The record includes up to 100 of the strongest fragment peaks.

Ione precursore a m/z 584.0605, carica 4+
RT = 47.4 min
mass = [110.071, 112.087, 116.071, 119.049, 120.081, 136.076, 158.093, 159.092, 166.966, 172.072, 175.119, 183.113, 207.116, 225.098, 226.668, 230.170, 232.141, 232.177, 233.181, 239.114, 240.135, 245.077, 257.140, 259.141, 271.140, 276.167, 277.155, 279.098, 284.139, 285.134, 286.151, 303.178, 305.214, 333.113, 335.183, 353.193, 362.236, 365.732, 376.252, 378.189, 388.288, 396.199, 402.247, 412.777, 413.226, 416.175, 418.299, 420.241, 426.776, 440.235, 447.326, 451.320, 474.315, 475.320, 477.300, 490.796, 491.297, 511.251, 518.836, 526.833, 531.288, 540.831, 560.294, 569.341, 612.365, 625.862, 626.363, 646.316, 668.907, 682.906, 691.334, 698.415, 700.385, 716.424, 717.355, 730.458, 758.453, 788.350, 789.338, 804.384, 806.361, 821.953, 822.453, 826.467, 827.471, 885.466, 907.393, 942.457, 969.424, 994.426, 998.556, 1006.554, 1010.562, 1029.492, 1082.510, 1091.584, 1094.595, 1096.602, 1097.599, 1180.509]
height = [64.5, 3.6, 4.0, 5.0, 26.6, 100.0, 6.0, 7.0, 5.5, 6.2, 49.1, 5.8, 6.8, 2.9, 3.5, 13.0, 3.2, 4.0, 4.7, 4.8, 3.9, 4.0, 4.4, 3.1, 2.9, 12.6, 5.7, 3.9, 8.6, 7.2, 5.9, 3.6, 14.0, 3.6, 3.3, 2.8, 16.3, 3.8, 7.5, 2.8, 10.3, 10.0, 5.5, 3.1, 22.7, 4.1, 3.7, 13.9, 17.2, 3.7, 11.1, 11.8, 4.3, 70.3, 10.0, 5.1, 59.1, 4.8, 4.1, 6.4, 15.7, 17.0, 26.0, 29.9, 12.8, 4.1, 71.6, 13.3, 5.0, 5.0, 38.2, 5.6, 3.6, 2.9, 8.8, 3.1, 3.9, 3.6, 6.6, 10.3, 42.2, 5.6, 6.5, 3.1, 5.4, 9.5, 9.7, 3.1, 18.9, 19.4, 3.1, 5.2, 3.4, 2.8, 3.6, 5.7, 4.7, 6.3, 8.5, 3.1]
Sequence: (+304.21)-DK(+304.21)EVGNLYDMFHTR (secure)
Mods: a TMTpro tag on the N-terminus and a TMTpro tag on K2; Monoisotopic mass: 2332.2131 Da; Precursor mass error: -0.1 ppm; Intensity explained: 61%; Backbone bonds with an ion: 13 of 13; From protein: Deoxynucleoside triphosphate triphosphohydrolase SAMHD1 (SAMHD1, Q9Y3Z3); Location: 353-366; Residues the ladder does not order: none
Fragment annotation:
175.119: y1+
276.167: y2+
413.226: y3+
207.116: y3++
560.294: y4+
691.334: y5+
806.361: y6+
969.424: y7+
1082.510: y8+
420.241: b1+
426.776: b2++
491.297: b3++
540.831: b4++
569.341: b5++
626.363: b6++
682.906: b7++
821.953: b9++
158.093: y1-NH3+
259.141: y2-NH3+
396.199: y3-NH3+
788.350: y6-H2O+
789.338: y6-NH3+
172.072: int GN
239.114: int HT
257.140: int FH-CO
271.140: int VGN
277.155: int LY
279.098: int YD
285.134: int FH
416.175: int MFH
110.071: immonium H
112.087: immonium R-NH3
120.081: immonium F
136.076: immonium Y
305.214: whole tag
822.453: b9++ iso1

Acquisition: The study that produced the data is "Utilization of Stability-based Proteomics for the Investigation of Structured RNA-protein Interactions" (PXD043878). Species of origin: Homo sapiens. Sample conditions: strain: LNCaP; material: nuclear lysate. Digestion of the proteins employed trypsin. Instrument = Orbitrap Exploris 480; fragmentation = HCD.